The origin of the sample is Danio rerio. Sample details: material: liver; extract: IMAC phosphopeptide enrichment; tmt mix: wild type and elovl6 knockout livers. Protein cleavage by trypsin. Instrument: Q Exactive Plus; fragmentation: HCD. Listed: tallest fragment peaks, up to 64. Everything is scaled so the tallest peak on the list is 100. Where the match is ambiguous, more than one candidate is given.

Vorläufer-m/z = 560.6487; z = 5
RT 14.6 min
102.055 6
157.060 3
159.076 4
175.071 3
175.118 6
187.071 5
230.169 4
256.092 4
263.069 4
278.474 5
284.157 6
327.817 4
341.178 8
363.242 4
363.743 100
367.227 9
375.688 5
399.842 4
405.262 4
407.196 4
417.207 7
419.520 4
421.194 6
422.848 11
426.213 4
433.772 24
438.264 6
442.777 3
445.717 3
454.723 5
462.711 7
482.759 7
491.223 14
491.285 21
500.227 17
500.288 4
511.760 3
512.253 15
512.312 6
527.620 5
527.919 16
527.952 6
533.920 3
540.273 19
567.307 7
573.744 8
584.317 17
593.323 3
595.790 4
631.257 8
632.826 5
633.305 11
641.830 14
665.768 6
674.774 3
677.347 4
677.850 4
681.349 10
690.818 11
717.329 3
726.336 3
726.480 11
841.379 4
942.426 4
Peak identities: 175.118 y1+; 726.480 y4+; 363.743 y4++; 482.759 y6++; 540.273 y7++; 633.305 y9++; 690.818 y10++; 726.336 y11++; 367.227 b1+; 438.264 b2+; 567.307 b3+; 284.157 b3++; 681.349 b4+; 341.178 b4++; 841.379 b5+; 421.194 b5++; 942.426 b6+; 500.227 b7++; 573.744 b8++; 631.257 b9++; 674.774 b10++; 405.262 y5-H3PO4++; 433.772 y6-H3PO4++; 491.285 y7-H3PO4++; 595.790 y8-H2O++; 584.317 y9-H3PO4++; 641.830 y10-H3PO4++; 677.347 y11-H3PO4++; 717.329 y11-H2O++; 462.711 b6-H2O++; 491.223 b7-H2O++; 665.768 b10-H2O++; 159.076 TG internal; 187.071 AD internal; 263.069 M(ox)D internal; 102.055 imm(E); 230.169 intact tag; 677.850 y11-H3PO4++ 13C
First choice: (tmt)-HAENC(cam)TGM(ox)DSADGEN(deam)GT(ph)PPK(tmt)R, probable
Chemical formula: C103[13C]8H178N31[15N]2O45PS2
Matched intensity: 75%
Cleavages seen: 16 of 20
Protein match: Transcriptional repressor CTCF isoform X1 (ctcf, A0AC58HT24)
Position in protein: 624-644
Taxon: Danio rerio